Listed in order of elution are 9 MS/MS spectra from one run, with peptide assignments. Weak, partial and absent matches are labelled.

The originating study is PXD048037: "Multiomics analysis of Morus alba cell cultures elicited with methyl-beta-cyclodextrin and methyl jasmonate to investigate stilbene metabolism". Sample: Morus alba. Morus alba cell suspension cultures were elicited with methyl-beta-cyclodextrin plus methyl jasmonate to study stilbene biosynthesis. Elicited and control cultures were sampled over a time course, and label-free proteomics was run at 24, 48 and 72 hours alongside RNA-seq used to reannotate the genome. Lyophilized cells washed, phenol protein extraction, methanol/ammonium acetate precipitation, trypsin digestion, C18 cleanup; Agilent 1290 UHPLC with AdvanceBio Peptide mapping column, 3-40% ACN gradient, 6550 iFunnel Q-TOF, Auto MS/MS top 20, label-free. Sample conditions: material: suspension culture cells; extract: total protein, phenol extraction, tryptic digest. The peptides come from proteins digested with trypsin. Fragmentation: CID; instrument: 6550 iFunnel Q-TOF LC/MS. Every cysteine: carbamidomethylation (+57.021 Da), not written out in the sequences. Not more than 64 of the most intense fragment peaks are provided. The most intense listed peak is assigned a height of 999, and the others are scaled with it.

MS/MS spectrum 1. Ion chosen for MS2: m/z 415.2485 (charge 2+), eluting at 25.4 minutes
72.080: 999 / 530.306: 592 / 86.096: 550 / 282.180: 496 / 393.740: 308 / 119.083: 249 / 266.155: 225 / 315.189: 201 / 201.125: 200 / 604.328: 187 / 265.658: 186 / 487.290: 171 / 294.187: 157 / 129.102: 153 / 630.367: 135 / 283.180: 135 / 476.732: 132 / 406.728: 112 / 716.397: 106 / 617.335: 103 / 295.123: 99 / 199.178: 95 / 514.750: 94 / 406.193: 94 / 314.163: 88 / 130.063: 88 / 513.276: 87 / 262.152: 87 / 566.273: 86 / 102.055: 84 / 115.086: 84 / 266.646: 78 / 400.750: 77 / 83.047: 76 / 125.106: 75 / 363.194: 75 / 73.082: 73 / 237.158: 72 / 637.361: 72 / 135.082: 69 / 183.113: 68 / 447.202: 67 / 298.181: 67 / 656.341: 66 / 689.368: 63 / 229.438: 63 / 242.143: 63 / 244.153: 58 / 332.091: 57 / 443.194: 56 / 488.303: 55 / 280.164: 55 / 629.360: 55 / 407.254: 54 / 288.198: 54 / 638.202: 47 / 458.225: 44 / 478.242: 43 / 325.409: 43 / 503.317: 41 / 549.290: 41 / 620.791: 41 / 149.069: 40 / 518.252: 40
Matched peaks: [(72.080, "imm V"), (73.082, "imm V isotope"), (86.096, "imm L/I"), (183.113, "b2-H2O"), (201.125, "b2"), (262.152, "y2"), (265.658, "y4²⁺"), (282.180, "b3-H2O"), (315.189, "y5²⁺"), (406.728, "precursor-NH3²⁺"), (513.276, "y4-NH3"), (530.306, "y4"), (637.361, "b6-H2O"), (716.397, "y6")]
Sequences that fit: {"LSVPK[Carbamyl]SR": "probable, 90%"}
Precursor error: +0.8 ppm; Neutral mass: 828.482 Da; Residues whose order the peaks leave open: P4-K5, S6-R7

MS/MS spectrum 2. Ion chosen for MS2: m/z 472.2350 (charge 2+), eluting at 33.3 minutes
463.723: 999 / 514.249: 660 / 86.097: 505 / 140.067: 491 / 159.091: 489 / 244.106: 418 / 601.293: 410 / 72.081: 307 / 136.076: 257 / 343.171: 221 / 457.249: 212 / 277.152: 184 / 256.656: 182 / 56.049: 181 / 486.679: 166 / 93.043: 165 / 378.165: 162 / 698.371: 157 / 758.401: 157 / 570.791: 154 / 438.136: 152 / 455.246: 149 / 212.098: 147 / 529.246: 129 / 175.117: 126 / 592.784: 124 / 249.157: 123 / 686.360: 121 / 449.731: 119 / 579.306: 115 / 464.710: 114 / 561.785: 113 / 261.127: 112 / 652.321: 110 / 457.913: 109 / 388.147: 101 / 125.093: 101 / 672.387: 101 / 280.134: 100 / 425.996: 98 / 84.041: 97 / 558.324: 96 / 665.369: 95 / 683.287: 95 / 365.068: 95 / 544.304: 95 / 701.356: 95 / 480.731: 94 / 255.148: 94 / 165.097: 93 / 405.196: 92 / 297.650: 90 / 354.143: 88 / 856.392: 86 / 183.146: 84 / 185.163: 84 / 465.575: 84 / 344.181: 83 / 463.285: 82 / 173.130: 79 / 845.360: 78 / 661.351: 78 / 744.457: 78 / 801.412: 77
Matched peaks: no assignments
Sequences that fit: no reliable match
Neutral mass: 942.455 Da

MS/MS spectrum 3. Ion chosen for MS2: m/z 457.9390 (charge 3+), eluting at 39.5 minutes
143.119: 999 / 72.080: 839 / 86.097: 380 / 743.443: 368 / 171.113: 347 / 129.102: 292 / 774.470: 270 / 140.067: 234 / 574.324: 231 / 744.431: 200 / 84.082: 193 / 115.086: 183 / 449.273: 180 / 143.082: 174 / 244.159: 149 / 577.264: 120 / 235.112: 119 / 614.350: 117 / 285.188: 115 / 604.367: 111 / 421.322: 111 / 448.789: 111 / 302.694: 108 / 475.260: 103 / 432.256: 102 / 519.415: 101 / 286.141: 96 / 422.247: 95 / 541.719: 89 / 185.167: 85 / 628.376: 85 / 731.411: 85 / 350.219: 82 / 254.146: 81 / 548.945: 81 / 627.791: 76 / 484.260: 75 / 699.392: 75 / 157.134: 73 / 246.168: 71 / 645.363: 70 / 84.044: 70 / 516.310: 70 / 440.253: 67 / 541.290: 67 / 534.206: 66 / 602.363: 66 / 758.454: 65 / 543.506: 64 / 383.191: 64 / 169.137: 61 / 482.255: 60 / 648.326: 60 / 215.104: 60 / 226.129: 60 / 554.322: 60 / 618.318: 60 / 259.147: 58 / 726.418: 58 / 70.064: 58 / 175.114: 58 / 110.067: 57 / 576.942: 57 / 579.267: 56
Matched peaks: [(72.080, "imm V"), (84.044, "imm E-H2O"), (84.082, "imm K-NH3"), (86.097, "imm L/I"), (286.141, "EGV internal"), (449.273, "b9²⁺"), (475.260, "y3"), (574.324, "y4"), (614.350, "b6"), (645.363, "y5"), (758.454, "y6")]
Sequences that fit: {"TKEGVVLAVEK[Carbamyl]R": "outside chance, 35%", "other": "favoured, 65%"}
Neutral mass: 1370.795 Da

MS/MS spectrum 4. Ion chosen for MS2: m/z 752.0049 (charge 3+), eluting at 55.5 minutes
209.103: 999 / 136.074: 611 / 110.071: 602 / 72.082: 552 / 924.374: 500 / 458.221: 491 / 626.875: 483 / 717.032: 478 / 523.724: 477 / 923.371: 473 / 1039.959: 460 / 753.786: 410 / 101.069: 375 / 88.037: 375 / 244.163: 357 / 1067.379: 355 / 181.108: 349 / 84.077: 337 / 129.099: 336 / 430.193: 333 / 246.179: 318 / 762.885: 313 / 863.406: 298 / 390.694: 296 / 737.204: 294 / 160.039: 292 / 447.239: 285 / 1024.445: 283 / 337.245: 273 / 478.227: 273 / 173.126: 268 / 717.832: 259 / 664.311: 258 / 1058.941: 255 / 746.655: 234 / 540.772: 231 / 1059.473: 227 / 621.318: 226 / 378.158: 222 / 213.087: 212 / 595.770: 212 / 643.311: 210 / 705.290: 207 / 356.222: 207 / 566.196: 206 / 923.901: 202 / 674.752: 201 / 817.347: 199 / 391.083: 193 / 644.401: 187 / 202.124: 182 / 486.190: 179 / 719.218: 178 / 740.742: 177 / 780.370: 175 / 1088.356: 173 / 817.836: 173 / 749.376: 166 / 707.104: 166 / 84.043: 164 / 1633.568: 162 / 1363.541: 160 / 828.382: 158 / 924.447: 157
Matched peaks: [(72.082, "imm V"), (110.071, "imm H"), (136.074, "imm Y"), (181.108, "a2"), (209.103, "b2"), (246.179, "y2"), (390.694, "b7²⁺"), (447.239, "b8²⁺"), (621.318, "y5"), (749.376, "y6"), (780.370, "b7"), (817.347, "b14²⁺"), (923.371, "b16²⁺"), (923.901, "y15²⁺"), (1024.445, "y8")]
Sequences that fit: {"HAAQLCVLAEDCDQPDYVK + a sodium ion in place of a proton (+21.982 Da) (site open)": "probable, 90%"}
Neutral mass: 2252.993 Da

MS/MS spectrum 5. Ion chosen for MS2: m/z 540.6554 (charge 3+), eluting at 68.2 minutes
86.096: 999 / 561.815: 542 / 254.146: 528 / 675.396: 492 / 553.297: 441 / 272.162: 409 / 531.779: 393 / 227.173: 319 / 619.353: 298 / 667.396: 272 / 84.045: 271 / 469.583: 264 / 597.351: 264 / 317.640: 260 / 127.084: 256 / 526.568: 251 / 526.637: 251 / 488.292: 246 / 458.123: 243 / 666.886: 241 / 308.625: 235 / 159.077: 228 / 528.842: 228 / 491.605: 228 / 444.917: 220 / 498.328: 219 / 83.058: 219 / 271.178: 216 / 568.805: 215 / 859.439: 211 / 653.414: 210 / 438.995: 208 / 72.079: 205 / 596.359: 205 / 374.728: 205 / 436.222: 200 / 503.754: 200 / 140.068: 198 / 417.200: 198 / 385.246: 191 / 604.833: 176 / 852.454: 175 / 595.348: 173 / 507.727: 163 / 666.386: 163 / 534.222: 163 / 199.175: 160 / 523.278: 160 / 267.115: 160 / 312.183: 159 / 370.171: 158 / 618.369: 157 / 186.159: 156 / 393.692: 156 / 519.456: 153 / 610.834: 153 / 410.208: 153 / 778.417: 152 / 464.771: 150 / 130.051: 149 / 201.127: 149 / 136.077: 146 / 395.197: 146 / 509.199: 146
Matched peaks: [(72.079, "imm V"), (86.096, "imm L/I"), (159.077, "b2"), (254.146, "b3-H2O"), (272.162, "b3"), (385.246, "b4"), (498.328, "b5"), (553.297, "y10-NH3²⁺"), (561.815, "y10²⁺"), (595.348, "y5"), (618.369, "y11²⁺"), (666.386, "y6"), (852.454, "y8")]
Sequences that fit: {"ASILIVK[Carbamyl]DAAPHLTK": "probable, 85%", "other": "outside chance, 15%"}
Precursor error: +2.3 ppm; Neutral mass: 1618.944 Da; Residues whose order the peaks leave open: A1-S2, V6-K7, D8-A9, P11-K15

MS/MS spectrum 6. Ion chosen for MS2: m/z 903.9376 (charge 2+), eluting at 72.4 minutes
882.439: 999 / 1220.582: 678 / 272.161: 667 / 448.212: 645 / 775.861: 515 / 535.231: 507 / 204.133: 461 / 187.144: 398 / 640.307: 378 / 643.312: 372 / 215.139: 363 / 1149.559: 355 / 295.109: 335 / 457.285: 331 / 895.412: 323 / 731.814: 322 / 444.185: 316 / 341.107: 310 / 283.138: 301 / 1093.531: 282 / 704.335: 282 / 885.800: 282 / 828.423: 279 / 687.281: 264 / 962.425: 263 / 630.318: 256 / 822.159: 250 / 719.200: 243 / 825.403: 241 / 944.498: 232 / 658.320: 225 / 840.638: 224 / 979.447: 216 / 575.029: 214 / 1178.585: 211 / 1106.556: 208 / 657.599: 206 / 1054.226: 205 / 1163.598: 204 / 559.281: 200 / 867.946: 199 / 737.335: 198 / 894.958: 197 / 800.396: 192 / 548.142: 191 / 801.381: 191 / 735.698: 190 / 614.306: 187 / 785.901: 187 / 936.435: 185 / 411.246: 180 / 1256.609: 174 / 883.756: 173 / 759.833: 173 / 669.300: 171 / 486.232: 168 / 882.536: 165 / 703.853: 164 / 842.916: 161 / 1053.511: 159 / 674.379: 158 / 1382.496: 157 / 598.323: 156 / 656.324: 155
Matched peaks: [(187.144, "a2"), (204.133, "y2"), (215.139, "b2"), (272.161, "b3"), (444.185, "GEWA internal"), (486.232, "LGEW internal"), (535.231, "y5"), (630.318, "y6-H2O"), (640.307, "b6-H2O"), (658.320, "b6"), (703.853, "y12²⁺"), (759.833, "y13-NH3²⁺"), (828.423, "b8"), (895.412, "precursor-NH3²⁺"), (962.425, "y8-NH3"), (979.447, "y8"), (1149.559, "y10"), (1220.582, "y11")]
Sequences that fit: {"TLGEWAGLCK[Carbamyl]IDSEGK": "probable, 90%"}
Precursor error: -0.6 ppm; Neutral mass: 1805.861 Da; Residues whose order the peaks leave open: T1-L2, G7-L8, C9-I11, D12-E14, G15-K16

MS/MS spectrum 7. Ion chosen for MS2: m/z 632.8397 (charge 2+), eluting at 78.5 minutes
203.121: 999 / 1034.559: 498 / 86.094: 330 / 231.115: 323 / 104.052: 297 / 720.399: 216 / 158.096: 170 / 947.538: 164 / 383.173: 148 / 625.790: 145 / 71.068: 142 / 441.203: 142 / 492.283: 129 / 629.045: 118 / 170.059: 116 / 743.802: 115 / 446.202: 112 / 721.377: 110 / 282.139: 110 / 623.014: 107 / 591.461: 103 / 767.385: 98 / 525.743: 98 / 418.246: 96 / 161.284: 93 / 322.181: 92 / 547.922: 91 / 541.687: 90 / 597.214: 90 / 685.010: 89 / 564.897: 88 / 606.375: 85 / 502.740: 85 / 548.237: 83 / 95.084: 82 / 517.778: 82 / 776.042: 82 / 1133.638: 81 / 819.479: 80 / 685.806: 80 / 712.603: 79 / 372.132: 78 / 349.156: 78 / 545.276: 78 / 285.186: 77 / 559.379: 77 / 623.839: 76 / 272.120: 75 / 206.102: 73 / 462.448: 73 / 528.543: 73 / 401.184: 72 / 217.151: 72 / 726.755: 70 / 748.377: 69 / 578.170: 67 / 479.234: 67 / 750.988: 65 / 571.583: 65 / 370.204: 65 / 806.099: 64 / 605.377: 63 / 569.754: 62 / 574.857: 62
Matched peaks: [(86.094, "imm L/I"), (104.052, "imm M"), (203.121, "a2"), (231.115, "b2"), (418.246, "y3-NH3"), (446.202, "b5"), (517.778, "y10²⁺"), (545.276, "b6"), (623.839, "precursor-H2O²⁺"), (720.399, "y6"), (819.479, "y7"), (947.538, "y9"), (1034.559, "y10"), (1133.638, "y11")]
Sequences that fit: {"MVSGAVD[Methyl]VGLFR": "probable, 85%", "other": "outside chance, 15%"}
Precursor error: +0.2 ppm; Neutral mass: 1263.665 Da; Residues whose order the peaks leave open: G4-A5, D7-R12

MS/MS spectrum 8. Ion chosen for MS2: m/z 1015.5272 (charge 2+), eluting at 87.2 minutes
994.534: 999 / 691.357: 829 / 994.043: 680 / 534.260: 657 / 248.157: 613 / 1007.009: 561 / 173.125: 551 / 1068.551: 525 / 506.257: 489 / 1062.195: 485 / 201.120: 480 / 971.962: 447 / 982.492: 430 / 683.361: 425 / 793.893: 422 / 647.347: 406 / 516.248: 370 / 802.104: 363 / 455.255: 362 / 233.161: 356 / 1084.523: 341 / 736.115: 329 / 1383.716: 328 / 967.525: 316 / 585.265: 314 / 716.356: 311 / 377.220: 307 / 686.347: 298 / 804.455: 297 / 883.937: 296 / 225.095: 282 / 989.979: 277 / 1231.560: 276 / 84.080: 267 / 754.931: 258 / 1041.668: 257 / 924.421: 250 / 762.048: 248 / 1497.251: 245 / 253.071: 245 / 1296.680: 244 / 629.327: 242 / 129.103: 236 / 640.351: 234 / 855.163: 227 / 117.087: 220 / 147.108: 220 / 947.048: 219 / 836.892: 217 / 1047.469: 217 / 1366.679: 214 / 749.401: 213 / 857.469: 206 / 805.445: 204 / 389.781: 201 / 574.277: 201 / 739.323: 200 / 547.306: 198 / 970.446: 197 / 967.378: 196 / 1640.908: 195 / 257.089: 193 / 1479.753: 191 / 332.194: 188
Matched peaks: [(84.080, "imm K-NH3"), (129.103, "y1-H2O"), (201.120, "b2"), (248.157, "y2"), (332.194, "AFL internal"), (506.257, "a5"), (516.248, "b5-H2O"), (534.260, "b5"), (547.306, "y5"), (629.327, "b6-H2O"), (647.347, "b6"), (683.361, "y13-H2O²⁺"), (691.357, "y7"), (716.356, "b7-H2O"), (804.455, "y8"), (967.525, "y9"), (1007.009, "precursor-NH3²⁺"), (1068.551, "y10"), (1296.680, "y12"), (1366.679, "y13-NH3"), (1383.716, "y13"), (1479.753, "y14-NH3")]
Sequences that fit: {"SLDAFLSGK[Carbamyl]TYISGDALTK": "probable, 90%"}
Precursor error: +1.5 ppm; Neutral mass: 2029.040 Da; Residues whose order the peaks leave open: S1-L2, D3-F5, G8-K9, S13-G14, D15-L17, T18-K19

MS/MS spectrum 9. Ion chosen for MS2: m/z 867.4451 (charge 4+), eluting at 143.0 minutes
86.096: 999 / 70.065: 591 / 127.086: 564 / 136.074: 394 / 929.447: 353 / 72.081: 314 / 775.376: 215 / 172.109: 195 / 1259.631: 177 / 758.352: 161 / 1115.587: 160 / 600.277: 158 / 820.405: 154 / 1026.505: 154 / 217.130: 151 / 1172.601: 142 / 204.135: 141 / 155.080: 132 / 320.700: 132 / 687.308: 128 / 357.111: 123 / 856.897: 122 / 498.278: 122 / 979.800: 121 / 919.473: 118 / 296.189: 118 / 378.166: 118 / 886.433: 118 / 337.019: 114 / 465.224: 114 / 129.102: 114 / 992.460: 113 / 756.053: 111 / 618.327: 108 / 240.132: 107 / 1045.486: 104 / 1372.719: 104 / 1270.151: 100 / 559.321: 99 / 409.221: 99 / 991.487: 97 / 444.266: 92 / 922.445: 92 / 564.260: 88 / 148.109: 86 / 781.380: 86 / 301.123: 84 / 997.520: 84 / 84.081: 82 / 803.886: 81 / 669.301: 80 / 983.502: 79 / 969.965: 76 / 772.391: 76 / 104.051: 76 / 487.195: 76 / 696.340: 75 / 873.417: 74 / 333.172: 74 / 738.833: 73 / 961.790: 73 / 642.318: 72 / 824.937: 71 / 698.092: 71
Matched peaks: [(70.065, "imm P"), (72.081, "imm V"), (84.081, "imm K-NH3"), (86.096, "imm L/I"), (104.051, "imm M"), (127.086, "GP-CO internal"), (129.102, "y1-H2O"), (136.074, "imm Y"), (155.080, "GP internal"), (204.135, "y2"), (333.172, "y3"), (378.166, "VDY internal"), (465.224, "b8²⁺"), (487.195, "b4"), (600.277, "b5"), (618.327, "y5"), (669.301, "b6-H2O"), (687.308, "b6"), (758.352, "b7"), (820.405, "y7"), (824.937, "y15²⁺"), (919.473, "y8"), (929.447, "b8"), (983.502, "b27³⁺"), (991.487, "b17²⁺"), (1026.505, "b9"), (1115.587, "y10"), (1172.601, "y11"), (1259.631, "y12"), (1372.719, "y13")]
Sequences that fit: {"HYADLSAK[Carbamyl]PFFNGLVDYIISGPVVAMVWEGK": "probable, 90%"}
Precursor error: +2.4 ppm; Neutral mass: 3465.751 Da; Residues whose order the peaks leave open: H1-D4, F10-D16, P22-V23, A25-M26, G30-K31